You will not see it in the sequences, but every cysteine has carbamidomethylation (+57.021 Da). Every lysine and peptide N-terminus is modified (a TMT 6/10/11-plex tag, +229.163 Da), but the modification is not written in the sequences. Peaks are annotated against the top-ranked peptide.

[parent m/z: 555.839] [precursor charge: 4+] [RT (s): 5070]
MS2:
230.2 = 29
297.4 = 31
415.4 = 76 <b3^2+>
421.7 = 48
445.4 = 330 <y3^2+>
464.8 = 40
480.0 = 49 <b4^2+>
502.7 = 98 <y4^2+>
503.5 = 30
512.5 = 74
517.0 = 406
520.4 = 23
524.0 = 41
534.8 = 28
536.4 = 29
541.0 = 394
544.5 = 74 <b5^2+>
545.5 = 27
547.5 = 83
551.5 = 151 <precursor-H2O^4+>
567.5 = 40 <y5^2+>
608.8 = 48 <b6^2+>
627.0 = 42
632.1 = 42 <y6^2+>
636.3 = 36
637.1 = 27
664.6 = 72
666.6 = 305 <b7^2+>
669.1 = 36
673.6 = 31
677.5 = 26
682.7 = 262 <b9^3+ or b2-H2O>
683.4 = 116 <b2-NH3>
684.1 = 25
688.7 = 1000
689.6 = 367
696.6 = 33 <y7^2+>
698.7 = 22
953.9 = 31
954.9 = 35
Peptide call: LKEEEEDKKR, probability 99%
Theoretical neutral mass: 2219.3297 Da | Explained intensity: 35% | Bonds covered: 5 of 9 | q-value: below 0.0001 | Protein: Calreticulin (Calr, P18418) | Position in protein: 367-376 | Neutral mass: 2219.327 Da | Stretches of unproven order: L1-E3, K8-R10

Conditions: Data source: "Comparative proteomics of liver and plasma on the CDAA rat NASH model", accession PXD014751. Sample species: Rattus norvegicus. Sample details: strain: Han Wistar (RjHan:WI); time: 12 weeks on diet; diet: CDAA and CSAA animals mixed in one TMT plex. The digesting enzyme was trypsin. Mass spectrometer: Orbitrap Fusion Lumos. Fragmentation method: CID. Fragments were measured at unit resolution, so match them within 0.5 m/z.